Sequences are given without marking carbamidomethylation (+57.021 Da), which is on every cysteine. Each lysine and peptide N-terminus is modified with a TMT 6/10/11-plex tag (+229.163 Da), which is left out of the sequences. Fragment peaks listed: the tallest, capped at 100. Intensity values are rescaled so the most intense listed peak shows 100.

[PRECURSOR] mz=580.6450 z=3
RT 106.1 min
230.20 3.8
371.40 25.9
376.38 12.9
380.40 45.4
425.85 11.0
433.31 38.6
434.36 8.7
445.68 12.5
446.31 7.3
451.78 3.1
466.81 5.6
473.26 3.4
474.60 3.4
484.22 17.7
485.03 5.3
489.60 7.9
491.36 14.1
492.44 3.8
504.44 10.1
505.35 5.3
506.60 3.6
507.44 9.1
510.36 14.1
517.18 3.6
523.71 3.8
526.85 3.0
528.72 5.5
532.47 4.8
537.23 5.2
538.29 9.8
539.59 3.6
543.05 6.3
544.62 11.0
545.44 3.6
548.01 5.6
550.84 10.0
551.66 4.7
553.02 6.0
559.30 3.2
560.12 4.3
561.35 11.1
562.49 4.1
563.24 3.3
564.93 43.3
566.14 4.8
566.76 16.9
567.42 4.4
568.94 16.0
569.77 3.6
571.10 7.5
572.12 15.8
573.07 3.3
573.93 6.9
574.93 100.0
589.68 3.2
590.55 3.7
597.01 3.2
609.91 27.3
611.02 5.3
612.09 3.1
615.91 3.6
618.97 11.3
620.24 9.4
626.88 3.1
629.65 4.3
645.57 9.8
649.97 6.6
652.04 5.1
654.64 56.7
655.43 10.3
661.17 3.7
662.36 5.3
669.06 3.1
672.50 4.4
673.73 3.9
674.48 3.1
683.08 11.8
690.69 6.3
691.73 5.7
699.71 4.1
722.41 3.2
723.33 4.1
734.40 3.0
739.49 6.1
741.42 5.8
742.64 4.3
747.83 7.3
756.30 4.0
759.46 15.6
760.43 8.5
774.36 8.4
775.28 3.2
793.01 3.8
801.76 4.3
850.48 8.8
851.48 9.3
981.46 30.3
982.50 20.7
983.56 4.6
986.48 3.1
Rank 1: DVFVCMPTGAGK, probability 99%
Molecular formula: C71[13C]8H128N16[15N]2O21S2
Calculated mass: 1738.9152 Da
Intensity explained: 50%
Bonds covered: 6 of 11
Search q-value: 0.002
From protein: ATP-dependent DNA helicase Q5 (RECQL5, O94762)
Organism: Homo sapiens
Precursor neutral mass: 1738.913 Da
Fragment assignments: 376.38 -> y1; 433.31 -> y2; 504.44 -> y3; 561.35 -> y4; 759.46 -> y6; 380.40 -> y6^2; 445.68 -> y7^2; 850.48 -> b5; 425.85 -> b5^2; 981.46 -> b6; 491.36 -> b6^2; 618.97 -> b9^2; 654.64 -> b10^2; 683.08 -> b11^2; 371.40 -> y6-H2O^2; 609.91 -> b9-H2O^2; 645.57 -> b10-H2O^2; 574.93 -> prec-H2O^3; 434.36 -> y2 M+1; 562.49 -> y4 M+1; 760.43 -> y6 M+1; 982.50 -> b6 M+1

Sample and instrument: Sample: Homo sapiens. Proteins were cut into peptides with trypsin. Acquisition: CID on Orbitrap Fusion Lumos. Fragments were measured at unit resolution, so match them within 0.5 m/z.